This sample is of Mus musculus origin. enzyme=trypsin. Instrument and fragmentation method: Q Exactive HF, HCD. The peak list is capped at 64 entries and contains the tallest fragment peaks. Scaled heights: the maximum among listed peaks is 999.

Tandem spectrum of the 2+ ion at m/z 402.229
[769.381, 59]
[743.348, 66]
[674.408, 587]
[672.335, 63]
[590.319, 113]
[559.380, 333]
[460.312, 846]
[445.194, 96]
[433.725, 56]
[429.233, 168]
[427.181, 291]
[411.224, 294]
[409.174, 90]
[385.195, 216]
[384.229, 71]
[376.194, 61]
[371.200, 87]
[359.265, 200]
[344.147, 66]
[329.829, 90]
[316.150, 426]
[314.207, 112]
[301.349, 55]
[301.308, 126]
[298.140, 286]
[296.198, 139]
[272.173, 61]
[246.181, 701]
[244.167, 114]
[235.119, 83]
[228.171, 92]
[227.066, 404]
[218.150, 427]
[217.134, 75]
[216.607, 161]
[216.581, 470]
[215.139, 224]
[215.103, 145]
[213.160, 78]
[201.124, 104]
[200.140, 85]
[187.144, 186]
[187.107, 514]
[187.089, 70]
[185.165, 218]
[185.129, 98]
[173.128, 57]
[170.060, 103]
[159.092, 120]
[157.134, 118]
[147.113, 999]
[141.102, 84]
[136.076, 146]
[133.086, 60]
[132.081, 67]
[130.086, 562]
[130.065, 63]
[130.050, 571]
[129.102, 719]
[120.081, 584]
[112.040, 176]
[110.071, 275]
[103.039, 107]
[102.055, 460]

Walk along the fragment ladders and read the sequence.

The neutral mass is 802.443 Da for the 2+ precursor at m/z 402.229.

The y ladder begins at 19.018 (water plus a proton) and is read from the C-terminus:
y1 147.113: +128.095 = K
y2 246.181: +99.068 = V
y3 359.265: +113.084 = L/I
y4 460.312: +101.047 = T
y5 559.380: +99.068 = V
y6 674.408: +115.028 = D
The gap from the last y ion to the whole peptide (MH+) is 129.04, which corresponds to a mass that would fit E

The b-ion series, read from the N-terminus, with a start of 1.007 (one proton):
b1 130.050: +129.043 = a mass that would fit E
b3 344.147: +214.097 = a gap (could be D + V, in either order)
b4 445.194: +101.047 = T
Delta mass, final b ion to full peptide (MH+ minus water): 340.25 = a stretch that the mass alone does not identify

The steps fix <gap 129.043>DVTLVK, where a mass stands for residues that they leave open. Any L could be I.

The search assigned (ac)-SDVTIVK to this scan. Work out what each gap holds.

(ac)-S accounts for the 129.043 gap (calc. 129.043).
Total: 802.444 Da calculated, 802.443 Da from the precursor.

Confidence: high, 99%
Fragment assignments: 102.055 (a1) | 129.102 (y1-H2O) | 130.050 (b1) | 130.086 (y1-NH3) | 147.113 (y1) | 173.128 (VT-CO internal) | 185.165 (IV-CO internal) | 187.107 (DV-CO internal) | 187.144 (TI-CO internal) | 201.124 (VT internal) | 213.160 (IV internal) | 215.103 (DV internal) | 215.139 (TI internal) | 227.066 (b2-H2O) | 228.171 (y2-H2O) | 246.181 (y2) | 296.198 (VTI-H2O internal) | 314.207 (VTI internal) | 316.150 (a3) | 344.147 (b3) | 359.265 (y3) | 427.181 (b4-H2O) | 429.233 (DVTI internal) | 445.194 (b4) | 460.312 (y4) | 559.380 (y5) | 674.408 (y6)